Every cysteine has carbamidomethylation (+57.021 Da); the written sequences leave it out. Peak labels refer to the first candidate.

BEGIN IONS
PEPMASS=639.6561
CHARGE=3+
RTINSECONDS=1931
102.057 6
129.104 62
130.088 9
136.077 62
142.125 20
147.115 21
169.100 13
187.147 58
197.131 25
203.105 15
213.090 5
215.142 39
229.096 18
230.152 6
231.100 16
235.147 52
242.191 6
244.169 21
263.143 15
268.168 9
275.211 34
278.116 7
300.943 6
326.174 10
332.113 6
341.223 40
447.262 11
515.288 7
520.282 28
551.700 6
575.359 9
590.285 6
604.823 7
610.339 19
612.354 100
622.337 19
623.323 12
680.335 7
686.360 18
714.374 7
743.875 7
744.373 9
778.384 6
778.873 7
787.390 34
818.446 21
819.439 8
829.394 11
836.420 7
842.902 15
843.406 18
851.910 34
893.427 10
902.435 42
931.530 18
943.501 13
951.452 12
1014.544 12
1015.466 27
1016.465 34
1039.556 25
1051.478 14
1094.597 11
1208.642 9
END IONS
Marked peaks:
y(1): 147.115
y(2): 275.211
y(4): 447.262
y(5): 575.359
y(7): 818.446
y(8): 931.530
y(9): 1094.597
y(10): 1208.642
y(10)++: 604.823
y(11)++: 686.360
y(12)++: 743.875
y(13)++: 787.390
y(14)++: 851.910
y(15)++: 902.435
b(2): 215.142
y(1)-H2O: 129.104
y(1)-NH3: 130.088
y(13)-H2O++: 778.384
y(13)-NH3++: 778.873
y(14)-H2O++: 842.902
y(15)-H2O++: 893.427
b(2)-H2O: 197.131
b(3)-H2O: 326.174
a(2): 187.147
internal-TE-CO: 203.105
internal-TE-H2O: 213.090
internal-TE: 231.100
internal-YN: 278.116
internal-ESD: 332.113
Imm-E: 102.057
Imm-Y: 136.077
y(12)++ M+1: 744.373
y(14)-H2O++ M+1: 843.406
Possible peptides: {"ITESDYNYINEKGDKK": "high, 99%"}
Modifications: none
Molecular formula: C83H129N21O31
Matched intensity: 53%
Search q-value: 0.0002
Taxon: Carnobacterium maltaromaticum
Order not shown by the fragments: N10-E11, G13-D14

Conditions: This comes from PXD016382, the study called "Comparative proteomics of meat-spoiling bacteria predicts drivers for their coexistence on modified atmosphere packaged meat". Conditions of this sample: material: bacterial cells; medium: meat simulation medium; time: exponential growth phase. The protein sample was treated with trypsin for digestion. Measured on Q Exactive HF-X (HCD).